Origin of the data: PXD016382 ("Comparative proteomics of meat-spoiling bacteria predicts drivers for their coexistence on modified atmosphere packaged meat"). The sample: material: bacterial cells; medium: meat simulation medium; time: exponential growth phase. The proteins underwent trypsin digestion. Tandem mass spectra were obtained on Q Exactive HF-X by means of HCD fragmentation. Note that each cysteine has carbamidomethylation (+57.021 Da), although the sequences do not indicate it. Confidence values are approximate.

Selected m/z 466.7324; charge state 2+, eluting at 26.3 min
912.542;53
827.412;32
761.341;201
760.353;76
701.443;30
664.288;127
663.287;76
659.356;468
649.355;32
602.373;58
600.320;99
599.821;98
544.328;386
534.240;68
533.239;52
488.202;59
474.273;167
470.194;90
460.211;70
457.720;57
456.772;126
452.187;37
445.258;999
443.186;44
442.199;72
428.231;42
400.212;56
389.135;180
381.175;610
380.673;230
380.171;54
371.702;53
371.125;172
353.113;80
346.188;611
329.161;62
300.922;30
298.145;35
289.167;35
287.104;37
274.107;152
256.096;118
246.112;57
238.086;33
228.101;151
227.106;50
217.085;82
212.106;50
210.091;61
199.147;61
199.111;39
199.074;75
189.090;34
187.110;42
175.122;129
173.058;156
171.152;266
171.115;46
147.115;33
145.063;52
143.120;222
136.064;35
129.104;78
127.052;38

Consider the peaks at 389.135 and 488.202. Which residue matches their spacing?
The two peaks differ by 99.067; this matches valine (V), residue mass 99.068.

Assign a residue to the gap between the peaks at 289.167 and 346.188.
The residue mass of glycine (G) is 57.021, which matches the gap of 57.021.

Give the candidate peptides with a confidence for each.
N[Deamidated]GTDVVGNR (near certain)

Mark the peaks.
145.063: a2
171.152: int VV-CO
173.058: b2
175.122: y1
189.090: int TD-CO
199.074: int TD-H2O
199.147: int VV
217.085: int TD
246.112: a3
256.096: b3-H2O
274.107: b3
289.167: y2
329.161: y3-NH3
346.188: y3
371.125: b4-H2O
371.702: y7-H2O 2+
389.135: b4
400.212: y8-H2O 2+
428.231: y4-NH3
445.258: y4
460.211: a5
470.194: b5-H2O
488.202: b5
544.328: y5
659.356: y6

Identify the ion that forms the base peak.
m/z 445.258: y4, the last 4 residues (VGNR), charge 1+.

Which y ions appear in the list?
y1, y2, y3, y4, y5 and y6.

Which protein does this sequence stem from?
Protein RecA (recA, A0AAW8R8I8, Carnobacterium divergens), residues 232 to 240; number of other genes with the same peptide: 1.

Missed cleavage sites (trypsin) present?
There are none.